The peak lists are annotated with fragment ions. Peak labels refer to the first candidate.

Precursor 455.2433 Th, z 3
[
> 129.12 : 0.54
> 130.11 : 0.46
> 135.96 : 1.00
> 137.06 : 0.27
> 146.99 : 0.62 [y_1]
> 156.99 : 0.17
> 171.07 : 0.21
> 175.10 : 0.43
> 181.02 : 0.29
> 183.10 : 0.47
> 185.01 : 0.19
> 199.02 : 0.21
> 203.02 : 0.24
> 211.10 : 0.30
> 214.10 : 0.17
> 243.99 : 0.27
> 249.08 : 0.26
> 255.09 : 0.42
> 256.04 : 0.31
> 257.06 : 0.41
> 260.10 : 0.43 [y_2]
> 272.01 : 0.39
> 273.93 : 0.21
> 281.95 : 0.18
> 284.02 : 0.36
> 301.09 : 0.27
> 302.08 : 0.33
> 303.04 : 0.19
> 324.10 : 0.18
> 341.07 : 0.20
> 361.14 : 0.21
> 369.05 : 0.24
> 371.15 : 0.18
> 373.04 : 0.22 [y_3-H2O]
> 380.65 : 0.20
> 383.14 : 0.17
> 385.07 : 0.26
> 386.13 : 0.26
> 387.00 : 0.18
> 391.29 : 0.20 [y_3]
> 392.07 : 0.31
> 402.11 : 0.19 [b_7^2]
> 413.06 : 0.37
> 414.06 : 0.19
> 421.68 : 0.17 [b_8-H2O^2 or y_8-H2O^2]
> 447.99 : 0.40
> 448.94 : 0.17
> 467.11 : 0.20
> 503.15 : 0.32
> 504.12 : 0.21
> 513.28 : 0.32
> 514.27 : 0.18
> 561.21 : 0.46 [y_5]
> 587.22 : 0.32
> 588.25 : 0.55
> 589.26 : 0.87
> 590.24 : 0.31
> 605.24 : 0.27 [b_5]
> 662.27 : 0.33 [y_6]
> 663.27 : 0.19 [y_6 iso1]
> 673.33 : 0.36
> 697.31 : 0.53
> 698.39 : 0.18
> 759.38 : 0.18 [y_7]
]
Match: MM[Oxidation]KPTPTGLMLK, 60% or M[Oxidation]MKPTPTGLMLK, 35%
From protein: thiosulfate sulfurtransferase (Tery_4532, Q10W62)
Precursor neutral mass: 1362.708 Da

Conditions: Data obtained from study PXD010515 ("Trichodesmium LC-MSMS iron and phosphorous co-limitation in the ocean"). The sample was prepared from Trichodesmium erythraeum IMS101. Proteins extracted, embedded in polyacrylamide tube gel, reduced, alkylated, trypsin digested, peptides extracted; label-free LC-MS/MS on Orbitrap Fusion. Conditions of this sample: strain: IMS101. Digestion: trypsin. The instrument used was Orbitrap Fusion. MS2 resolution: low (0.5 m/z tolerance).